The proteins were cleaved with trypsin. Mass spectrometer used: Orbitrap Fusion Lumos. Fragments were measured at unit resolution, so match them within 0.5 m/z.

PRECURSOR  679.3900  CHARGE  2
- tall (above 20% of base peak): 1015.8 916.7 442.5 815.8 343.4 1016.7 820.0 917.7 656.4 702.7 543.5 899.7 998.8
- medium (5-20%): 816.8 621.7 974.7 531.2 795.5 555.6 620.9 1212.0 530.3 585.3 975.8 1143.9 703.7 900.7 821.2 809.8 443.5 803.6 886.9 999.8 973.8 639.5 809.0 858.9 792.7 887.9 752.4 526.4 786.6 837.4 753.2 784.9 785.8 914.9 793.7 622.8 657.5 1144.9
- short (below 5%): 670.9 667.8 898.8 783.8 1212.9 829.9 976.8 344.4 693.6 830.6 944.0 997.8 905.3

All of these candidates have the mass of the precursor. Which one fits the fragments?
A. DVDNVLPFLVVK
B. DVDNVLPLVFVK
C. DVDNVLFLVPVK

Option C, DVDNVLFLVPVK. Matched ions (b and y): 10 for A, 9 for B and 14 for C.

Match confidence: firm
Labelled peaks:
b9 1015.8
b8 916.7
y4 442.5
y7 815.8
y3 343.4
b9+i 1016.7
b8+i 917.7
b6 656.4
y6 702.7
b5 543.5
b8-NH3 899.7
b9-NH3 998.8
y7+i 816.8
y5 555.6
b11 1212.0
y10 1143.9
y6+i 703.7
b8-NH3+i 900.7
y4+i 443.5
b7 803.6
b9-NH3+i 999.8
b6-NH3 639.5
b5-NH3 526.4
b7-NH3 786.6
y8 914.9
b6+i 657.5
y10+i 1144.9
b8-H2O 898.8
b11+i 1212.9
b9-H2O 997.8